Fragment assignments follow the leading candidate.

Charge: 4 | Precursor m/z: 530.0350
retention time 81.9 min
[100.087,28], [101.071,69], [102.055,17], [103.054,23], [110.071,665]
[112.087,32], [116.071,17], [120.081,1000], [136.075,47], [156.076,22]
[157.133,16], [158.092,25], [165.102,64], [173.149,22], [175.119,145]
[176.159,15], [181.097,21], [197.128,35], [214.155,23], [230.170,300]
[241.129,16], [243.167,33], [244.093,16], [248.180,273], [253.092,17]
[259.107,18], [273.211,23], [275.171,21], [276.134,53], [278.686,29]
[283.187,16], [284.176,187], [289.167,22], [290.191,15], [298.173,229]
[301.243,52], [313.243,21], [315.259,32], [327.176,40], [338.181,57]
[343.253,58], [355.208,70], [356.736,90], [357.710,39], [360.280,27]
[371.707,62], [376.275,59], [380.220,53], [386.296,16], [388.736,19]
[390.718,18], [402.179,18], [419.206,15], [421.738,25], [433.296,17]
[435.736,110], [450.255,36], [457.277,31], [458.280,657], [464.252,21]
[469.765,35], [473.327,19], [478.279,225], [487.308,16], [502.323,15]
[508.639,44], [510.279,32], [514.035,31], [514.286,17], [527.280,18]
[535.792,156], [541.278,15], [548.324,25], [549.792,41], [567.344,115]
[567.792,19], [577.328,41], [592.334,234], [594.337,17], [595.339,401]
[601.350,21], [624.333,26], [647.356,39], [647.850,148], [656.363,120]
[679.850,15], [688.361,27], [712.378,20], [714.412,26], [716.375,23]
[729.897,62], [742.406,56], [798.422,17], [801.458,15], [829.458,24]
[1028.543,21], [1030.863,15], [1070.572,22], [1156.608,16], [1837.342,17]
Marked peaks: Q immonium (101.07), E immonium (102.06), H immonium (110.07), R-NH3 immonium (112.09), F immonium (120.08), y1-NH3 (158.09), y1 (175.12), whole tag (230.17), int. NE (244.09), int. DH (253.09), int. FQ (276.13), b3-H2O(2+) (289.17), b3(2+) (298.17), a1 (315.26), b1 (343.25), y3-CH4SO (355.21), y4-CH4SO(2+) (356.74), b4(2+) (371.71), y4-NH3(2+) (380.22), y4(2+) (388.74), y3-NH3 (402.18), y3 (419.21), b5(2+) (435.74), b2 (458.28), y6-CH4SO(2+) (478.28), int. EK[TMT6plex] (487.31), y6(2+) (510.28), parent-CH4SO(4+) (514.04), parent-CH4SO(4+) iso1 (514.29), y7-CH4SO(2+) (535.79), b7-NH3(2+) (541.28), b7(2+) (549.79), a3 (567.34), y7(2+) (567.79), b3-H2O (577.33), y8-CH4SO(2+) (592.33), b3 (595.34), int. NEK[TMT6plex] (601.35), y8(2+) (624.33), y9-CH4SO(2+) (656.36), y9-NH3(2+) (679.85), y9(2+) (688.36), a4 (714.41), int. DNEK[TMT6plex] (716.38), b4 (742.41), y7-CH4SO (1070.57)
Match: [TMT6plex]-IDHFQLDNEK[TMT6plex]PM[Oxidation]R
ID confidence: 0.99
PTMs: a TMT 6/10/11-plex tag on the N-terminus, a TMT 6/10/11-plex tag on K10 and oxidation on M12
Chemical formula: C87[13C]8H151N23[15N]2O27S
Calculated mass: 2116.1141 Da
Precursor error: -1.5 ppm
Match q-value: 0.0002
Source protein: Coiled-coil domain-containing protein 80 (Ccdc80, Q8R2G6)
Position in protein: 672-684

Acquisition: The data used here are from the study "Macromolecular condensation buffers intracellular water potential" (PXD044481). The sample was taken from Mus musculus. Enzyme used for proteolysis: trypsin. Instrument: Q Exactive, HCD.